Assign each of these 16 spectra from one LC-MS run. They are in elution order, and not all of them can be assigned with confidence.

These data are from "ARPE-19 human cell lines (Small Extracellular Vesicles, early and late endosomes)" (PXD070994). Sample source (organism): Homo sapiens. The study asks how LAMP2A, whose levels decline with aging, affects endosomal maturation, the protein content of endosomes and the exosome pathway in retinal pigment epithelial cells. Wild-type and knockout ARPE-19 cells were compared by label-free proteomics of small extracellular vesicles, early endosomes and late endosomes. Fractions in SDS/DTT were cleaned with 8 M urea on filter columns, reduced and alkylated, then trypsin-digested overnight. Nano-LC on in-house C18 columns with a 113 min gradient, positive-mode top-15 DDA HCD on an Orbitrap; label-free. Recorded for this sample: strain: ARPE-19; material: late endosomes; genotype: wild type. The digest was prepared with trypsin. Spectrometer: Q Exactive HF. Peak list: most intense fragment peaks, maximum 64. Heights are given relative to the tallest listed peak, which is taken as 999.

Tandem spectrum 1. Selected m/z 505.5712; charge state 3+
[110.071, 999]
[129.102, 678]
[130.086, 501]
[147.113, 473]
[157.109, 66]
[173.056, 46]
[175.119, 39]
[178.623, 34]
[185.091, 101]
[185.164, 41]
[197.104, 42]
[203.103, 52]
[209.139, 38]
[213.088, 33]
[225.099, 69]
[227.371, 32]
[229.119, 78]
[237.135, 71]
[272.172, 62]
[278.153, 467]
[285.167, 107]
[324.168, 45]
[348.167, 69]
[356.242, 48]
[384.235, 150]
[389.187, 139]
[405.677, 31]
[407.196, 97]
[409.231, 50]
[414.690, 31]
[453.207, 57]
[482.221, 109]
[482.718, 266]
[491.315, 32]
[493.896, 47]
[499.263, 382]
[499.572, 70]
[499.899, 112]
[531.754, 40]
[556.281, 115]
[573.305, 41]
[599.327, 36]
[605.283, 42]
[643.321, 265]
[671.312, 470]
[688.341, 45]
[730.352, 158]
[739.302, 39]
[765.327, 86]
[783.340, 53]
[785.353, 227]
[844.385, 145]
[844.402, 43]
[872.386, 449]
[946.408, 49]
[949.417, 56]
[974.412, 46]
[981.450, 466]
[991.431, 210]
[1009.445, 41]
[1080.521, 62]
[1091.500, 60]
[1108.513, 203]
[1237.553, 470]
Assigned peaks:
110.071 H immonium
129.102 y1-H2O
130.086 y1-NH3
147.113 y1
173.056 internal DG
197.104 internal SH-CO
209.139 internal HV-CO
225.099 internal SH
229.119 internal VE
237.135 internal HV
278.153 y2
285.167 b2
324.168 internal SHV
356.242 a3
384.235 b3
389.187 y3-H2O
407.196 y3
453.207 internal SHVE
499.263 b4
499.572 parent-H2O+++
499.899 parent-NH3+++
556.281 b5
643.321 y5
671.312 b6
730.352 y6
785.353 b7
844.402 y7
872.386 b8
981.450 a9
991.431 b9-H2O
1009.445 b9
1080.521 a10
1108.513 b10
1237.553 b11
Assignment: RQVDGDNSHVEMK (99%)
PTMs: none
Error: -1.7 ppm
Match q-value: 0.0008
Protein match: Transferrin receptor protein 1 (TFRC, P02786)
Precursor neutral mass: 1513.692 Da

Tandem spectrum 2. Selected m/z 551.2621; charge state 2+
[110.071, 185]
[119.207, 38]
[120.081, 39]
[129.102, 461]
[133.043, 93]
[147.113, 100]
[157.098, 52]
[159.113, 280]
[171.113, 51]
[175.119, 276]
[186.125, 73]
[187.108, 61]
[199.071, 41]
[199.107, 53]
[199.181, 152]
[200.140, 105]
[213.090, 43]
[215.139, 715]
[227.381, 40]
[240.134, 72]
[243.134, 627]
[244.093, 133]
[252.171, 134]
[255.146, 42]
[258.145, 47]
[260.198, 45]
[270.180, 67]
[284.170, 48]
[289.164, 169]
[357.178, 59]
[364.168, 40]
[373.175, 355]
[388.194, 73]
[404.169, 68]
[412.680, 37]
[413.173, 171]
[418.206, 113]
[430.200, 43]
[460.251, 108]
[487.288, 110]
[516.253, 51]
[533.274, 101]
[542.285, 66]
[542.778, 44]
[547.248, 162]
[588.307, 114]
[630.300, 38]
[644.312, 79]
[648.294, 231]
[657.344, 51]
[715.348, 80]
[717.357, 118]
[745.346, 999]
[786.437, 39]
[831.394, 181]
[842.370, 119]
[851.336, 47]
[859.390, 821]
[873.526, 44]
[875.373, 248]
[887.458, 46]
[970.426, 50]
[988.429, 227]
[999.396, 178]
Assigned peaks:
171.113 internal PT-CO
175.119 y1
199.107 internal PT
215.139 a2
243.134 b2
244.093 internal EN
289.164 y2
357.178 b3
364.168 y6-H2O++
373.175 y6++
418.206 y3
430.200 y7++
547.248 y4
648.294 y5
745.346 y6
842.370 y7-NH3
859.390 y7
970.426 y8-H2O
988.429 y8
Assignment: IENPTEENR (99%)
PTMs: none
Error: -0.2 ppm
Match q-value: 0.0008
Protein match: Polyamine-transporting ATPase 13A3 (ATP13A3, Q9H7F0)
Precursor neutral mass: 1100.510 Da

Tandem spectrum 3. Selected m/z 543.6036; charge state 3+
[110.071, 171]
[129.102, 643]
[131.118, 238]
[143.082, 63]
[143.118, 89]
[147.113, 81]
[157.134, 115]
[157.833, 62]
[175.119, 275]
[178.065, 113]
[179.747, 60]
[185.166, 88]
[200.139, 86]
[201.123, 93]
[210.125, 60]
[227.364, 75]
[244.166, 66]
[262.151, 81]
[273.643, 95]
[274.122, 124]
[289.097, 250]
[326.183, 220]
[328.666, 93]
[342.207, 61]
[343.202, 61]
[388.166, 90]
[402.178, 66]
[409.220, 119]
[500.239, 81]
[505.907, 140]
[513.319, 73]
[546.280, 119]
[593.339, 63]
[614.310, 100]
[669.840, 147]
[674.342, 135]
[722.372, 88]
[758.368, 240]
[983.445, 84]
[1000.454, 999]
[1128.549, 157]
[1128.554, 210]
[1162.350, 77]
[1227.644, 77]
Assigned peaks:
110.071 H immonium
175.119 y1
262.151 y2
273.643 y4++
274.122 b2
289.097 internal C[+57.0215]Q
328.666 y5-H2O++
388.166 internal C[+57.0215]QV
402.178 b3
409.220 y3
505.907 y12+++
546.280 y4
614.310 y10++
669.840 y11-NH3++
674.342 y5
758.368 y12++
983.445 y8-NH3
1000.454 y8
1128.554 y9
1227.644 y10
Assignment: IC[+57.0215]QVKPNDQHFSR (99%)
PTMs: carbamidomethylation on C2
Error: +0.0 ppm
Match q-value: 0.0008
Protein match: Cation-independent mannose-6-phosphate receptor (IGF2R, P11717)
Precursor neutral mass: 1627.789 Da

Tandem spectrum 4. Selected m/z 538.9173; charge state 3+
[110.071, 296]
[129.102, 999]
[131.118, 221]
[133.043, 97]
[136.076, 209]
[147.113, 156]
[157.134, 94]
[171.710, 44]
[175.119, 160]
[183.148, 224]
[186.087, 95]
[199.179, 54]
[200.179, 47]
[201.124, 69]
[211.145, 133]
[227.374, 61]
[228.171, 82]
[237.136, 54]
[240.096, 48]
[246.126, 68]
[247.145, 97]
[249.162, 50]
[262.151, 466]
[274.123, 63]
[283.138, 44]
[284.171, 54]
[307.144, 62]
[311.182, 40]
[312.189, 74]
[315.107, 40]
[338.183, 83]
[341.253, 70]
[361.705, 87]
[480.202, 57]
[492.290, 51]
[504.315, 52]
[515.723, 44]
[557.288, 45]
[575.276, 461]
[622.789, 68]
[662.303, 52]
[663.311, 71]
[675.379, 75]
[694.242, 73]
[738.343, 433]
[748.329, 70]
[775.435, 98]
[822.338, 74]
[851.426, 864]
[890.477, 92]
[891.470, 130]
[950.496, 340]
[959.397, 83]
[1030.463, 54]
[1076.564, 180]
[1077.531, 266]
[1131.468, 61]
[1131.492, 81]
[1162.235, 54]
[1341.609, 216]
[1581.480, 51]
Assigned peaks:
110.071 H immonium
133.043 C(cam) immonium
175.119 y1
246.126 a2
274.123 b2
480.202 y7++
515.723 y8++
622.789 y10++
662.303 y11-H2O++
694.242 y5
822.338 y6
959.397 y7
1131.492 y9
1341.609 y11
Assignment: LC[+57.0215]PLTAHKDDC[+57.0215]ER (98%)
PTMs: carbamidomethylation on C2 and carbamidomethylation on C11
Error: +0.7 ppm
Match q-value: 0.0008
Protein match: Integrin alpha-3 (ITGA3, P26006)
Precursor neutral mass: 1613.730 Da

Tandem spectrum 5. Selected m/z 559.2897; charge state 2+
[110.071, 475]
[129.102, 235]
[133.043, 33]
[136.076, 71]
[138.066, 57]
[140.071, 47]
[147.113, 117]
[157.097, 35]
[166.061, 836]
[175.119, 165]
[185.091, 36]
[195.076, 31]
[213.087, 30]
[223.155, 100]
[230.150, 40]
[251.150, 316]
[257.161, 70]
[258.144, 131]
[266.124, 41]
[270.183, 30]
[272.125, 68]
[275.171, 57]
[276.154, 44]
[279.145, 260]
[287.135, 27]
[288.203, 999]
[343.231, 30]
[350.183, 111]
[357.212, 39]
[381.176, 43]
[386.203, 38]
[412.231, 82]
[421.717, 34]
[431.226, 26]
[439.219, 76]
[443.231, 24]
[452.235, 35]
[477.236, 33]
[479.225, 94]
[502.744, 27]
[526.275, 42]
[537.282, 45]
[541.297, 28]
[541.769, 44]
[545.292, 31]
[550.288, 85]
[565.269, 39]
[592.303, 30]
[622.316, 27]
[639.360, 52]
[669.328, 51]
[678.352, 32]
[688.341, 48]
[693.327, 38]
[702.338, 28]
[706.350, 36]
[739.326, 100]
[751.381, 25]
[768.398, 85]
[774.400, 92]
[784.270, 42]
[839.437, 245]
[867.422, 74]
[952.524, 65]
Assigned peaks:
110.071 H immonium
129.102 y1-H2O
138.066 a1
147.113 y1
166.061 b1
251.150 a2
257.161 y2-H2O
258.144 y2-NH3
266.124 internal HQ
275.171 y2
279.145 b2
350.183 b3
412.231 y3
477.236 b8-H2O++
479.225 b4
526.275 y4
550.288 parent-H2O++
592.303 b5
639.360 y5
678.352 a6
688.341 b6-H2O
706.350 b6
751.381 y6-NH3
768.398 y6
839.437 y7
952.524 y8
Assignment: [+27.9949]-HLAELNHQK (90%)
PTMs: formylation on the N-terminus
Error: -2.5 ppm
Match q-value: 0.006
Protein match: Prosaposin (PSAP, P07602)
Precursor neutral mass: 1116.565 Da

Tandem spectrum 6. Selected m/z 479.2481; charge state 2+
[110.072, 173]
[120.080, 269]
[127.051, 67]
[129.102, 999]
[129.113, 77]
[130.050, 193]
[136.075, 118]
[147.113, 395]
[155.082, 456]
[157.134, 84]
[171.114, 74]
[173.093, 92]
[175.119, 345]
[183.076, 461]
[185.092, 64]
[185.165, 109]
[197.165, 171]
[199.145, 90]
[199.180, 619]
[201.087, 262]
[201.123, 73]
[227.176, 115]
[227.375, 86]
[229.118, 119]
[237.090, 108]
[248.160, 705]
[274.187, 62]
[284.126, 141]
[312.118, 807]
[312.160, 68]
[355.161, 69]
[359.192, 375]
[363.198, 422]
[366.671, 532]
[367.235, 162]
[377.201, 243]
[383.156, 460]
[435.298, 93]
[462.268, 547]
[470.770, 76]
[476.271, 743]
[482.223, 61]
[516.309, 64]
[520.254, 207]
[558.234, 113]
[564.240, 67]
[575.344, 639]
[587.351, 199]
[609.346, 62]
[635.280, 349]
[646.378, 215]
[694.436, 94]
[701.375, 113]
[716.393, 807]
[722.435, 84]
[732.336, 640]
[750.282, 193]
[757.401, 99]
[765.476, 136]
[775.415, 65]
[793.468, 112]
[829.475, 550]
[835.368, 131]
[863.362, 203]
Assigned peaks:
129.102 y1-H2O
147.113 y1
173.093 a2
183.076 b2-H2O
201.087 b2
248.160 y2
284.126 a3
312.118 b3
355.161 a4
359.192 y3-H2O
377.201 y3
383.156 b4
476.271 y4
482.223 b5
575.344 y5
646.378 y6
757.401 y7
Assignment: EAE[-18.0106]AVVETK (85%); else E[-18.0106]AEAVVETK (5%)
PTMs: dehydration on E3
Error: +0.2 ppm
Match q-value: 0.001
Protein match: Peptidyl-glycine alpha-amidating monooxygenase (PAM, P19021)
Precursor neutral mass: 956.482 Da

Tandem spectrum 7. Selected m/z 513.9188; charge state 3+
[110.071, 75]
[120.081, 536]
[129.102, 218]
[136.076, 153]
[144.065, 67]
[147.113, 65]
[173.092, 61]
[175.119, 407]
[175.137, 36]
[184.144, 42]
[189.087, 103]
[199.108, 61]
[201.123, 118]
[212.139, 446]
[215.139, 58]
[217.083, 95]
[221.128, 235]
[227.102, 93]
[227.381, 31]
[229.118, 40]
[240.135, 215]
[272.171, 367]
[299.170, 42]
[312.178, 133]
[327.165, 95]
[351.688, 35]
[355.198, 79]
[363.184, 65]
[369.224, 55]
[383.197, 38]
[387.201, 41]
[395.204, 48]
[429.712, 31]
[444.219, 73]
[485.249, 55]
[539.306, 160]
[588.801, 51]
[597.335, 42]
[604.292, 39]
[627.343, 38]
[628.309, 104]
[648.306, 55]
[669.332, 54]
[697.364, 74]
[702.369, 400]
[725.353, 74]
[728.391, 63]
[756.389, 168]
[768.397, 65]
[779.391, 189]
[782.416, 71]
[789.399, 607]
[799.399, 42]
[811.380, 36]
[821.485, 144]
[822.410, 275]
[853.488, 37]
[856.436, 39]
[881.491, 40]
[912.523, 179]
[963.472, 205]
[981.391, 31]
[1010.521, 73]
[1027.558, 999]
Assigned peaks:
120.081 F immonium
175.119 y1
189.087 a2
217.083 b2
355.198 internal PEK
363.184 y7++
444.219 y4
588.801 y11++
628.309 y6
725.353 y7
822.410 y8
Assignment: DTFPEKPPPSPGDR (99%)
PTMs: none
Error: -1.3 ppm
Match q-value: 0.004
Protein match: Solute carrier family 2, facilitated glucose transporter member 6 (SLC2A6, Q9UGQ3)
Precursor neutral mass: 1538.735 Da

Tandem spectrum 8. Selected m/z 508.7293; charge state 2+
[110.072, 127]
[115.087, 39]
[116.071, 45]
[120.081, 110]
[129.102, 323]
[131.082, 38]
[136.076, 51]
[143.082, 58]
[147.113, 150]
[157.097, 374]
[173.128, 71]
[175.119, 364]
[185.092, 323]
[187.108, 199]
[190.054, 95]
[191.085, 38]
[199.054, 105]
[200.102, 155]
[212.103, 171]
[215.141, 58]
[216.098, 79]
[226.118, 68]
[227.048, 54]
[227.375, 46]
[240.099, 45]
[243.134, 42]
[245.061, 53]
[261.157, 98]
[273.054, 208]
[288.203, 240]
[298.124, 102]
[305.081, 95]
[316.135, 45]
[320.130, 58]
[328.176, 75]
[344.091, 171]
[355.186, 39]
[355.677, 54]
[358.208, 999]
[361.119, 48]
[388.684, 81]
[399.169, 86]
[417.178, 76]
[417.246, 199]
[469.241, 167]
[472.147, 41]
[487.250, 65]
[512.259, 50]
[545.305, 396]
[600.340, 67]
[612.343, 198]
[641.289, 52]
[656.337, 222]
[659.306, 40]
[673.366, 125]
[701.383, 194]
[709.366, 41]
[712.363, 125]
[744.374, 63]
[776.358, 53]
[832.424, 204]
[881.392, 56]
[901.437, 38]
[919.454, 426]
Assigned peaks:
175.119 y1
245.061 a2
273.054 b2
288.203 y2
328.176 y5-H2O++
344.091 b3
417.246 y3
472.147 b4
545.305 y4
656.337 y5-NH3
673.366 y5
Assignment: C[+39.9949]EAQQELR (40%)
Precursor neutral mass: 1015.444 Da

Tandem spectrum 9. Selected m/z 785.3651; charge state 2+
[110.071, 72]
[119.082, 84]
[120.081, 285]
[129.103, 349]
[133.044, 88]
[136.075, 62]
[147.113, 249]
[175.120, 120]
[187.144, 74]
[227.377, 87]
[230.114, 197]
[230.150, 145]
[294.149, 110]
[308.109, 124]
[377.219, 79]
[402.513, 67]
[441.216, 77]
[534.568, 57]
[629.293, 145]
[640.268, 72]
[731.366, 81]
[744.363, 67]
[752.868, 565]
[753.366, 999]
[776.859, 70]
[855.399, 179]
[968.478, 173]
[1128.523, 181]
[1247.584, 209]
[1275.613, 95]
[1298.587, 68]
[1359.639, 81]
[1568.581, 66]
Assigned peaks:
120.081 F immonium
129.103 y1-H2O
133.044 C(cam) immonium
147.113 y1
230.114 b2
230.150 y2-CH4SO
294.149 y2
377.219 y3-CH4SO
441.216 y3
629.293 b5
752.868 parent-CH4SO++
753.366 parent-CH4SO++ isotope
855.399 b7
968.478 b8
1128.523 b9
1275.613 y10-CH4SO
Assignment: TQQDRPEIC[+57.0215]FM[+15.9949]K at M+1 (99%)
PTMs: carbamidomethylation on C9 and oxidation on M11
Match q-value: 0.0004
Protein match: Calcium-transporting ATPase type 2C member 1 (ATP2C1, P98194)
Precursor neutral mass: 1568.716 Da (M+1 peak)

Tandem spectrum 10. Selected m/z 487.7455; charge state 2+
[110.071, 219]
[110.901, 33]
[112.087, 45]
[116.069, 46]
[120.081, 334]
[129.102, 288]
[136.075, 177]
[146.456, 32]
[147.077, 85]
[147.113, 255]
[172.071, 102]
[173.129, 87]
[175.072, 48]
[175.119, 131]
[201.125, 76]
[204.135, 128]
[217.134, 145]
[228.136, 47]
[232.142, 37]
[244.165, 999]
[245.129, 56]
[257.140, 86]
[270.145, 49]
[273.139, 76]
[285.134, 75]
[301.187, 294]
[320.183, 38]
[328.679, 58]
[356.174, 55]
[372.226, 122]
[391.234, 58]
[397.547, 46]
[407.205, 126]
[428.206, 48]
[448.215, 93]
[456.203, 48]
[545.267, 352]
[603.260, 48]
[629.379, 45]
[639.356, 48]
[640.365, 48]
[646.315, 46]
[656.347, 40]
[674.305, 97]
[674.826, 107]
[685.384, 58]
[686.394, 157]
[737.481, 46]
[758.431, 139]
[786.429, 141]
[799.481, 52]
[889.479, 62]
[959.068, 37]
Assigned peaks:
110.071 H immonium
120.081 F immonium
129.102 y1-H2O
147.113 y1
172.071 b2
204.135 y2
301.187 y3
328.679 y6++
356.174 internal HFA
372.226 y4
428.206 a4
456.203 b4
603.260 b5
656.347 y6
674.305 b6
Assignment: GNFHFAPGK (99%)
PTMs: none
Error: -0.6 ppm
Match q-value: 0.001
Protein match: Endoplasmic reticulum-Golgi intermediate compartment protein 3 (ERGIC3, Q9Y282)
Precursor neutral mass: 973.476 Da

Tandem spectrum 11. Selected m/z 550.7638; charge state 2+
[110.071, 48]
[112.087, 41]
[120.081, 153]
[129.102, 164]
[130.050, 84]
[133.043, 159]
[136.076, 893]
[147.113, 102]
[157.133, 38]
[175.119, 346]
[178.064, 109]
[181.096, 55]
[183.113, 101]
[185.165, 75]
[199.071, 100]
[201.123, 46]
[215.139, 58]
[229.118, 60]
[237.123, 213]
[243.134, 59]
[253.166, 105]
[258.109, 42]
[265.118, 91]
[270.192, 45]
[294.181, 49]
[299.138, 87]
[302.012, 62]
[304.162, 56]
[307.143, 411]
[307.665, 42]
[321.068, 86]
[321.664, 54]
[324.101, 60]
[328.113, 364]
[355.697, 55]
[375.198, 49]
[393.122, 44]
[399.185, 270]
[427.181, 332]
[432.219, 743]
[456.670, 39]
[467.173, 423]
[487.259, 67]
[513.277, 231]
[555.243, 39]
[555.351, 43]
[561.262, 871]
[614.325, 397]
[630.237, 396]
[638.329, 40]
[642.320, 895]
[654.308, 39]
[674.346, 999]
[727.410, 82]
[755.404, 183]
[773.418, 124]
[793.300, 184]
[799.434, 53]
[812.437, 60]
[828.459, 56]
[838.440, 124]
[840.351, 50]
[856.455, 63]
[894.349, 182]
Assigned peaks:
112.087 R-NH3 immonium
175.119 y1
199.071 b2-H2O
258.109 internal EGA
304.162 y2
328.113 b3
375.198 y3
399.185 a4
427.181 b4
432.219 y4
561.262 y5
674.346 y6
755.404 y7-H2O
773.418 y7
Assignment: ESE[-18.0106]VLEGAER (40%); else ES[-18.0106]EVLEGAER (25%); else E[-18.0106]SEVLEGAER (20%)
Protein match: Golgin subfamily B member 1 (GOLGB1, Q14789)
Precursor neutral mass: 1099.513 Da

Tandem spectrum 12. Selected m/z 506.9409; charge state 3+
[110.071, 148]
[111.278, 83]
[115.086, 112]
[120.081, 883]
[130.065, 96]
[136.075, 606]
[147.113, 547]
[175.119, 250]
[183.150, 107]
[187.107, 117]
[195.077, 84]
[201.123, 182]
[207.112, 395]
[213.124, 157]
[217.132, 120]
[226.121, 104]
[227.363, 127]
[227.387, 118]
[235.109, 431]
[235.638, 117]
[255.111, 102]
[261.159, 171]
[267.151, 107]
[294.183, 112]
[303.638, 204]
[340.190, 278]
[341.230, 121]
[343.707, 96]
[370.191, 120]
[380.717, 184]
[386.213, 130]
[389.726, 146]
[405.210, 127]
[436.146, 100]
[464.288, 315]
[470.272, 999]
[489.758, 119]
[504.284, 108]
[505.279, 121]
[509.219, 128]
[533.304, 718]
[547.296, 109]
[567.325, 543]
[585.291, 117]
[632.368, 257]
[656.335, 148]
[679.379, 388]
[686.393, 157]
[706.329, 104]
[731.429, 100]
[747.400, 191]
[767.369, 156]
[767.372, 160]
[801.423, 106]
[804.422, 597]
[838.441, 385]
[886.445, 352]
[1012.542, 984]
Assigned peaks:
120.081 F immonium
147.113 y1
235.638 b4++
341.230 b3
386.213 b7++
470.272 b4
533.304 y4
567.325 b5
632.368 y5
747.400 y6
804.422 y7
886.445 b8
Assignment: ARLEPFGDVTERK at M+1 (99%)
PTMs: none
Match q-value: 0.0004
Protein match: Polypeptide N-acetylgalactosaminyltransferase 12 (GALNT12, Q8IXK2)
Precursor neutral mass: 1517.801 Da (M+1 peak)

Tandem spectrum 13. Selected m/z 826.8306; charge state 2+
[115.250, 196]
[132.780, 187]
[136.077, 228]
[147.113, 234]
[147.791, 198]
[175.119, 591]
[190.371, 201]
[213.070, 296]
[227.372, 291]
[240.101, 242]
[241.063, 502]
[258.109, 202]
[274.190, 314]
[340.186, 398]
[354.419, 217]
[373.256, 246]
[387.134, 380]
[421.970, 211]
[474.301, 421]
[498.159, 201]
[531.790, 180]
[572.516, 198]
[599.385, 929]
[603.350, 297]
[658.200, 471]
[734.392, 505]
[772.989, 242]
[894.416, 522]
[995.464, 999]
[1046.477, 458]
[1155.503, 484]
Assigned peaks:
175.119 y1
213.070 a2
241.063 b2
258.109 internal EQ
274.190 y2
373.256 y3
474.301 y4
498.159 b4
603.350 y5
658.200 b5
734.392 y6
894.416 y7
995.464 y8
1155.503 y9
Assignment: C[+39.9949]PEQC[+57.0215]TC[+57.0215]METVVR (75%)
Precursor neutral mass: 1651.647 Da

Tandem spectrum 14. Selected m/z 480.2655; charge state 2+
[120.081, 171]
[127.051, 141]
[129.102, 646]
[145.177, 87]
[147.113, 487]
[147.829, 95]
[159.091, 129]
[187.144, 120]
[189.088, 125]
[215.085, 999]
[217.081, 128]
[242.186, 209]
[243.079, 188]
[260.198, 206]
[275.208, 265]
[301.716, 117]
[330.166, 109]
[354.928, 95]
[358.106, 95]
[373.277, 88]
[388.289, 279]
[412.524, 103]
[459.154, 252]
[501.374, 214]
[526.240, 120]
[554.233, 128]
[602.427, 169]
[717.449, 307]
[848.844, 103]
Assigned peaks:
129.102 y1-H2O
147.113 y1
189.088 internal DT-CO
215.085 a2
217.081 internal DT
242.186 internal LK
243.079 b2
275.208 y2
301.716 y5++
330.166 internal DTI
358.106 b3
388.289 y3
459.154 b4
501.374 y4
554.233 b5-H2O
602.427 y5
717.449 y6
Assignment: C[+39.9949]VDTILKK (75%)
Precursor neutral mass: 958.516 Da

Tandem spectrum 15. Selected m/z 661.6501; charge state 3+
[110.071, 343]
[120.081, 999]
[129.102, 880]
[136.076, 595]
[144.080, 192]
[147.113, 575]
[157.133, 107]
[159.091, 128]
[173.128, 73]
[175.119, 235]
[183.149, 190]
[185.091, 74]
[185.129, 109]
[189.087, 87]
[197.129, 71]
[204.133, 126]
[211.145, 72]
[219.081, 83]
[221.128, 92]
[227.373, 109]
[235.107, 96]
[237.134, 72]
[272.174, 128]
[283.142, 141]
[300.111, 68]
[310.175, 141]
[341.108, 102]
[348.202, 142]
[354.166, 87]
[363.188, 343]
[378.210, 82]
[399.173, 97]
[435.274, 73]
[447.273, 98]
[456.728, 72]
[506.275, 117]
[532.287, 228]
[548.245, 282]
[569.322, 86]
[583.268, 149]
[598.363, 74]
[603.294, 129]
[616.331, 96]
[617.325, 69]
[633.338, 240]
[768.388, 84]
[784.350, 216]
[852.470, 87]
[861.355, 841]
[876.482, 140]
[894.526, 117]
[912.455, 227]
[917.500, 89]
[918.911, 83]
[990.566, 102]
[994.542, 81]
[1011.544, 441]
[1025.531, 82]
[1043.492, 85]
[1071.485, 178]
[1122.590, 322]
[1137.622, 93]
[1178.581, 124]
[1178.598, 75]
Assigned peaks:
129.102 y1-H2O
136.076 Y immonium
147.113 y1
300.111 b2
310.175 y2
399.173 b3
456.728 y7++
583.268 b5
784.350 y6
861.355 b7
912.455 y7
918.911 b15++
1025.531 y8
1043.492 a9
1071.485 b9
1122.590 y9
Assignment: C[+39.9949]RVPSYDPLKMDEVYK (75%)
Precursor neutral mass: 1981.928 Da

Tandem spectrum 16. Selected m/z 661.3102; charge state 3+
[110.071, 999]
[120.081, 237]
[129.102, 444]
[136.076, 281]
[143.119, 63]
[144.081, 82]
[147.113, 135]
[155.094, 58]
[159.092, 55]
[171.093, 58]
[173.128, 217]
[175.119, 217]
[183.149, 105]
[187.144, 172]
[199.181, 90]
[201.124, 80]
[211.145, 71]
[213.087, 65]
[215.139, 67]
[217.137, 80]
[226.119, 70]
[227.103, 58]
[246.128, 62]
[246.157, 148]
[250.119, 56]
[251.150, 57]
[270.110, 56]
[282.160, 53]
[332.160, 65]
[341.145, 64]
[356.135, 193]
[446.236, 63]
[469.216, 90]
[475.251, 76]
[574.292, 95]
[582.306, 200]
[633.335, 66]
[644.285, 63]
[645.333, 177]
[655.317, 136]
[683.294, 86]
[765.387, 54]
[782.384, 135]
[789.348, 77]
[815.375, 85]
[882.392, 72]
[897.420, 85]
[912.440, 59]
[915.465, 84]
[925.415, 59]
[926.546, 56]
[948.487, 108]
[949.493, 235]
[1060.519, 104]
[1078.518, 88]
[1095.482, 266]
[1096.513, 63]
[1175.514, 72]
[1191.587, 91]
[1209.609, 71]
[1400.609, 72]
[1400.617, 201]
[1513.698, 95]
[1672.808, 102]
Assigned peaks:
110.071 H immonium
136.076 Y immonium
159.092 W immonium
175.119 y1
183.149 internal LP-CO
211.145 internal LP
226.119 internal PQ
246.157 y2
332.160 internal W[+31.9898]I
341.145 internal PQD
356.135 b2
446.236 y4
469.216 b3
574.292 y5
582.306 b4
645.333 y6
655.317 parent-H2O+++
782.384 y7
897.420 y8
1175.514 y10
1400.617 y12
1513.698 y13
Assignment: HW[+31.9898]ILPQDYDHAQAEAR (90%)
PTMs: dioxidation on W2
Error: +0.5 ppm
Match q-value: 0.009
Protein match: Reticulocalbin-1 (RCN1, Q15293)
Precursor neutral mass: 1980.909 Da